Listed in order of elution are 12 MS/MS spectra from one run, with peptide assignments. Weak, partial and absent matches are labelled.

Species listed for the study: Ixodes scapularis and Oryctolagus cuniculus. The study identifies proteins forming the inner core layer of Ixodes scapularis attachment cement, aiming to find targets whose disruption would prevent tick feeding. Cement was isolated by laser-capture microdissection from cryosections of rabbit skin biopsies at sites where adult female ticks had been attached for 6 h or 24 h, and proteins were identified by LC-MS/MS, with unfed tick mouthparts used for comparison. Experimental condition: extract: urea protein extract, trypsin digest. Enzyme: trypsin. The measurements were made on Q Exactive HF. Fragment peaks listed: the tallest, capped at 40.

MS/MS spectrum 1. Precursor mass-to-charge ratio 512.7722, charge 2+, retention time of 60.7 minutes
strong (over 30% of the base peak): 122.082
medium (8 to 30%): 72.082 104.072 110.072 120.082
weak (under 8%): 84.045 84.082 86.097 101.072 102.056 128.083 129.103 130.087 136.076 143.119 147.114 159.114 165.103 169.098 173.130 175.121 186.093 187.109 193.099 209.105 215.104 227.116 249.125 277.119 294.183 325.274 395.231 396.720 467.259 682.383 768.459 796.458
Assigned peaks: 147.114 (y1 +K), 294.183 (y2 +F), 395.231 (y3 +T), 682.383 (y6 +SSI), 215.104 (b2 +VD), 129.103 (y1-18), 130.087 (y1-17), 396.720 (y7-18^2), 187.109 (a2), 72.082 (Imm-V), 84.045 (Imm-Q-17), 84.082 (Imm-K-17), 86.097 (Imm-L/I), 101.072 (Imm-Q), 120.082 (Imm-F)
Sequence: VDQSSITFK
Reliability: 85%
Other contenders: another sequence or form (confidence 15%)
Calculated monoisotopic mass: 1023.5237 Da
Bond coverage: 5 of 8
Measured neutral mass: 1023.530 Da
Order taken from the database: V1-D2, S4-I6

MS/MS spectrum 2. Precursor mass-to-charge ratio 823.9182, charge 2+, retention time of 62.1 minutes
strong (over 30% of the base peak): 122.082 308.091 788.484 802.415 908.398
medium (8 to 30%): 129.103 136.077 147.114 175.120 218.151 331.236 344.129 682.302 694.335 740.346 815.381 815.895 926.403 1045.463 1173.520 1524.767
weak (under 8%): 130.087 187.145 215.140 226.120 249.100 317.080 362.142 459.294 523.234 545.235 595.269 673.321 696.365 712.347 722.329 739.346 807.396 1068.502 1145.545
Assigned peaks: 147.114 (y1 +K), 218.151 (y2 +A), 331.236 (y3 +L), 459.294 (y4 +Q), 926.403 (b9), 545.235 (b10^2 +Y), 129.103 (y1-18), 130.087 (y1-17), 908.398 (b9-18), 136.077 (Imm-Y)
Sequence: (carb)-GGGPQDKENYVQLAK
Reliability: 25%
Other contenders: GGGPQDK(carb)ENYVQLAK (confidence 10%); another sequence or form (confidence 65%)
Positional isomers that this scan does not fully resolve.
Measured neutral mass: 1645.822 Da

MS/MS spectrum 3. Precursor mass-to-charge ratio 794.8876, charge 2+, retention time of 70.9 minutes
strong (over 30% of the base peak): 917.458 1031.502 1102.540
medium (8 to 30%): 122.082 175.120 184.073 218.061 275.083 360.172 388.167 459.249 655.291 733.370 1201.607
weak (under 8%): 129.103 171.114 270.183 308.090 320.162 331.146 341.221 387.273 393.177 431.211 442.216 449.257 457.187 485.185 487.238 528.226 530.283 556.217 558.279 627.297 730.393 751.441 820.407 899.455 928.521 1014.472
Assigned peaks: 175.120 (y1 +R), 387.273 (y3 +LV), 733.370 (y6 +GC(cam)E), 820.407 (y7 +S), 917.458 (y8 +P), 1031.502 (y9 +N), 1102.540 (y10 +A), 1201.607 (y11 +V), 218.061 (b2 +GC(cam)), 275.083 (b3 +G), 388.167 (b4 +L), 487.238 (b5 +V), 558.279 (b6 +A), 899.455 (y8-18), 1014.472 (y9-17), 655.291 (b7-17), 360.172 (a4), 530.283 (a6), 171.114 (internal-GL), 270.183 (internal-GLV), 331.146 (internal-C(cam)GL), 341.221 (internal-GLVA)
Sequence: GC(cam)GLVANPSGC(cam)ELVR
Reliability: 99%
Calculated monoisotopic mass: 1587.7497 Da
Bond coverage: 10 of 14
Protein match: Secreted salivary gland peptide, putative (8030572, B7PS56)
Measured neutral mass: 1587.761 Da
Order taken from the database: G1-C2, G10-E12, L13-V14

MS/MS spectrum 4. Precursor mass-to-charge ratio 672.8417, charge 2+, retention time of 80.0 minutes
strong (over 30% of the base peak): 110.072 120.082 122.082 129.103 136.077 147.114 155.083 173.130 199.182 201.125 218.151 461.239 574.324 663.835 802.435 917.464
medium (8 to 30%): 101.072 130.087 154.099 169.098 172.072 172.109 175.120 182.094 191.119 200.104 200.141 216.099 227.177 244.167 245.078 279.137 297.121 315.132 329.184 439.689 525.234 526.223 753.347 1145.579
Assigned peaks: 147.114 (y1 +K), 218.151 (y2 +A), 461.239 (y4 +NE), 574.324 (y5 +L), 802.435 (y7 +EV), 917.464 (y8 +D), 1145.579 (y10 +DL), 200.104 (b2 +QA), 315.132 (b3 +D), 129.103 (y1-18), 130.087 (y1-17), 200.141 (y2-18), 201.125 (y2-17), 329.184 (y3-18), 182.094 (b2-18), 297.121 (b3-18), 525.234 (b5-18), 526.223 (b5-17), 753.347 (b7-18), 101.072 (a1), 172.109 (a2), 663.835 (p-18^2), 245.078 (internal-DE)
Sequence: QADLDEVLNEAK
Reliability: 99%
Calculated monoisotopic mass: 1343.6569 Da
Bond coverage: 8 of 11
Measured neutral mass: 1343.669 Da
Order taken from the database: Q1-A2, E6-V7, N9-E10

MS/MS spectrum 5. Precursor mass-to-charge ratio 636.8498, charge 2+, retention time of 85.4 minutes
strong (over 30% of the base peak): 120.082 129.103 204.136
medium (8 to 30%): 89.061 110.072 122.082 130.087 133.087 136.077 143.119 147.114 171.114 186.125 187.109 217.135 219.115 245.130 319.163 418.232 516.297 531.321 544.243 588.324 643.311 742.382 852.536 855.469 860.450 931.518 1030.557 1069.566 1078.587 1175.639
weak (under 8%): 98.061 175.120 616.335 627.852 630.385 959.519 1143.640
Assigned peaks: 147.114 (y1 +K), 204.136 (y2 +G), 319.163 (y3 +D), 418.232 (y4 +V), 531.321 (y5 +I), 630.385 (y6 +V), 931.518 (y9 +SDV), 1078.587 (y10 +F), 1175.639 (y11 +P), 588.324 (y11^2), 544.243 (b5), 643.311 (b6 +V), 742.382 (b7 +V), 855.469 (b8 +I), 1069.566 (b10 +VD), 129.103 (y1-18), 130.087 (y1-17), 186.125 (y2-18), 187.109 (y2-17), 217.135 (internal-PF-28), 245.130 (internal-PF), 120.082 (Imm-F)
Sequence: PPFSDVVIVDGK
Reliability: 99%
Calculated monoisotopic mass: 1271.6762 Da
Bond coverage: 10 of 11
Measured neutral mass: 1271.685 Da
Order taken from the database: S4-D5

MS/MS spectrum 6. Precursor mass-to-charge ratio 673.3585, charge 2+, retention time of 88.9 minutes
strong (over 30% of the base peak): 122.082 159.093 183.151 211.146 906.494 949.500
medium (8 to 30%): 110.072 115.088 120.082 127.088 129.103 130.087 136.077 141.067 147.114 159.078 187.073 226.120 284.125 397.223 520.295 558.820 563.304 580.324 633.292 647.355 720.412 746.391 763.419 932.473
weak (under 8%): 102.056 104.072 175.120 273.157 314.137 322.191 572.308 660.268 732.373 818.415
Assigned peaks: 147.114 (y1 +K), 563.304 (y4 +NMK(carb)), 763.419 (y6 +SI), 949.500 (y7 +W), 580.324 (y9^2 +PL), 187.073 (b2 +GE), 284.125 (b3 +P), 129.103 (y1-18), 130.087 (y1-17), 746.391 (y6-17), 932.473 (y7-17), 159.078 (a2), 397.223 (internal-PLW), 102.056 (Imm-E), 159.093 (Imm-W)
Sequence: GEPLWSINMK(carb)K
Reliability: 85%
Other contenders: another sequence or form (confidence 15%)
Calculated monoisotopic mass: 1344.6860 Da
Bond coverage: 6 of 10
Protein match: Putative vitellogenin-1 (A0A4D5RGV6)
Measured neutral mass: 1344.702 Da
Order taken from the database: G1-E2, S6-I7, N8-K10

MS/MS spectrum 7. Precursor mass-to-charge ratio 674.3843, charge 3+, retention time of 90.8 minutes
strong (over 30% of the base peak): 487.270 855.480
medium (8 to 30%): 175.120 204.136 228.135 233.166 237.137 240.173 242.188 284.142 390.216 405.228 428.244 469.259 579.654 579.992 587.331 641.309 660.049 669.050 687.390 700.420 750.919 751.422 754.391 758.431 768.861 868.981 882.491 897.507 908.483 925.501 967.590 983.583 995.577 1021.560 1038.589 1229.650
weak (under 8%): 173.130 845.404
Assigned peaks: 204.136 (y2 +GK), 390.216 (y3 +W), 487.270 (y4 +P), 687.390 (y6 +SI), 758.431 (y7 +A), 855.480 (y8 +P), 428.244 (y8^2), 983.583 (y9 +K), 750.919 (y13^2), 868.981 (y15^2 +HV), 925.501 (b7), 1038.589 (b8 +L), 469.259 (y4-18), 405.228 (b3-17), 908.483 (b7-17), 1021.560 (b8-17), 897.507 (a7), 237.137 (internal-HV), 242.188 (internal-LK), 284.142 (internal-PW), 751.422 (y13^2+i)
Sequence: (carb)-KIHVFQELKPASIPWGK
Reliability: 65%
Other contenders: K(carb)IHVFQELKPASIPWGK (confidence 20%); another sequence or form (confidence 15%)
Positional isomers that this scan does not fully resolve.
Protein match: Glyceraldehyde-3-phosphate dehydrogenase (8053012, B7PKP9)
Measured neutral mass: 2020.131 Da

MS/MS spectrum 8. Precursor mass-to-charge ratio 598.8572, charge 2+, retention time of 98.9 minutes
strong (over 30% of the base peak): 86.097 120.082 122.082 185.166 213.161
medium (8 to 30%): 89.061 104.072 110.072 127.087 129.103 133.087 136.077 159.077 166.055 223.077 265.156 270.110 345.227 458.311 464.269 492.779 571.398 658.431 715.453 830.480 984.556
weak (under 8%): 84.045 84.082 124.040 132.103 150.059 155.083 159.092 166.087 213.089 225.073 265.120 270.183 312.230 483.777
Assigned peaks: 132.103 (y1 +L), 345.227 (y3 +GR), 458.311 (y4 +L), 571.398 (y5 +I), 658.431 (y6 +S), 715.453 (y7 +G), 830.480 (y8 +D), 464.269 (y9^2 +P), 984.556 (y10 +G), 492.779 (y10^2), 213.161 (b2 +LV), 270.183 (b3 +G), 483.777 (y10-18^2), 185.166 (a2), 127.087 (internal-GP-28), 155.083 (internal-GP), 213.089 (internal-PD), 270.110 (internal-GPD), 86.097 (Imm-L/I)
Sequence: LVGPDGSILGRL
Reliability: 99%
Calculated monoisotopic mass: 1195.6925 Da
Bond coverage: 9 of 11
Protein match: Cuticle protein (IscW_ISCW001652, B7P4Q3)
Measured neutral mass: 1195.700 Da
Order taken from the database: L1-V2, G10-R11

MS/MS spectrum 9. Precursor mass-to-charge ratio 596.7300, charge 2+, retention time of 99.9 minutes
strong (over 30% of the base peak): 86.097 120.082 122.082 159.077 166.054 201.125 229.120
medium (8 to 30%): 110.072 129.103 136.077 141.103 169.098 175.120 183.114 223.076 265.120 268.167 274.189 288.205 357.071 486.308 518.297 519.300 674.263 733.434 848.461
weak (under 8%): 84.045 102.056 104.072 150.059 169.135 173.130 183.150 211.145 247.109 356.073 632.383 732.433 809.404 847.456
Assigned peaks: 166.054 (y1 +M(ox)), 223.076 (y2 +G), 159.077 (y2-64), 674.263 (b5-18), 102.056 (a1), 265.120 (a2), 84.045 (Imm-E-18), 110.072 (Imm-H), 120.082 (Imm-F), 136.077 (Imm-Y)
Sequence: EYFHDMFGM(ox)
Reliability: 25%
Other contenders: another sequence or form (confidence 75%)
Measured neutral mass: 1191.445 Da

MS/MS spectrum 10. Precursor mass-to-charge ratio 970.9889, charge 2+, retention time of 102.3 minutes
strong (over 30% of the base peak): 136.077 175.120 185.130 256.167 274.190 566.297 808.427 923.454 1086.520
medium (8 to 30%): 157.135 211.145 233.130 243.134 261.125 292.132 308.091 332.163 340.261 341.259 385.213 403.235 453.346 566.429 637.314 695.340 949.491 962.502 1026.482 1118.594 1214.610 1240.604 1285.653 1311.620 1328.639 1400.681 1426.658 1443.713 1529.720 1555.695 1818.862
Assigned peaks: no assignments
Sequence: not identified
Measured neutral mass: 1939.963 Da

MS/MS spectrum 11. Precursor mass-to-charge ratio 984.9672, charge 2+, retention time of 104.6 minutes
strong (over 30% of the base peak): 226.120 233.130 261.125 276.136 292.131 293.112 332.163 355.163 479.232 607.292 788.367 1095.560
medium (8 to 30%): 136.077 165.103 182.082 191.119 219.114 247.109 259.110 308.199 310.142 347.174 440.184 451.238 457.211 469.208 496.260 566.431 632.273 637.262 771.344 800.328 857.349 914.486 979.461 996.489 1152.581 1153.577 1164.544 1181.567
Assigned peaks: 182.082 (y1 +Y), 310.142 (y2 +Q), 457.211 (y3 +F), 788.367 (y6 +PYA), 1095.560 (y9 +PPI), 1152.581 (y10 +G), 1181.567 (b12), 292.131 (y2-18), 293.112 (y2-17), 440.184 (y3-17), 771.344 (y6-17), 637.262 (b7-17), 800.328 (b8-17), 857.349 (b9-17), 1164.544 (b12-17), 1153.577 (a12), 226.120 (internal-GAP), 308.199 (internal-PPI), 332.163 (internal-PYA), 347.174 (internal-AFQ), 355.163 (internal-PQE), 469.208 (internal-PQEN), 479.232 (internal-PYAF), 607.292 (internal-PYAFQ), 632.273 (internal-PQENY), 136.077 (Imm-Y)
Sequence: GGAPQENYGPPIPYAFQY
Reliability: 90%
Calculated monoisotopic mass: 1967.9054 Da
Bond coverage: 6 of 17
Protein match: Cuticular protein, putative (8026846, B7PA48)
Measured neutral mass: 1967.920 Da
Order taken from the database: G1-Y8, P10-I12, P13-A15

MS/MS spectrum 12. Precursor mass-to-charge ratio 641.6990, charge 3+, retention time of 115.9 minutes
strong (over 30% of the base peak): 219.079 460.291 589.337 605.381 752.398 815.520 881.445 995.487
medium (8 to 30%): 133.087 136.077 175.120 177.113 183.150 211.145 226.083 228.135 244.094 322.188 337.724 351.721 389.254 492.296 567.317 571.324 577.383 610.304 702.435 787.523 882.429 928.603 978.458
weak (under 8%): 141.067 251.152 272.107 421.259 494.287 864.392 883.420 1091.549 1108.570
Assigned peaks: 175.120 (y1 +R), 389.254 (y3 +TL), 460.291 (y4 +A), 589.337 (y5 +E), 752.398 (y6 +Y), 881.445 (y7 +E), 995.487 (y8 +N), 1108.570 (y9 +L), 322.188 (b3 +AIH), 492.296 (b5 +LG), 605.381 (b6 +L), 702.435 (b7 +P), 351.721 (b7^2), 815.520 (b8 +L), 928.603 (b9 +L), 571.324 (y5-18), 978.458 (y8-17), 1091.549 (y9-17), 577.383 (a6), 787.523 (a8), 183.150 (internal-LP-28), 211.145 (internal-LP), 226.083 (internal-NE-18), 228.135 (internal-LN), 244.094 (internal-NE), 251.152 (internal-IH), 421.259 (internal-IHLG), 567.317 (internal-PLLNE), 136.077 (Imm-Y)
Sequence: AIHLGLPLLNEYEATLR
Reliability: 99%
Calculated monoisotopic mass: 1922.0625 Da
Bond coverage: 12 of 16
Measured neutral mass: 1922.075 Da
Order taken from the database: A1-H3, L4-G5, T15-L16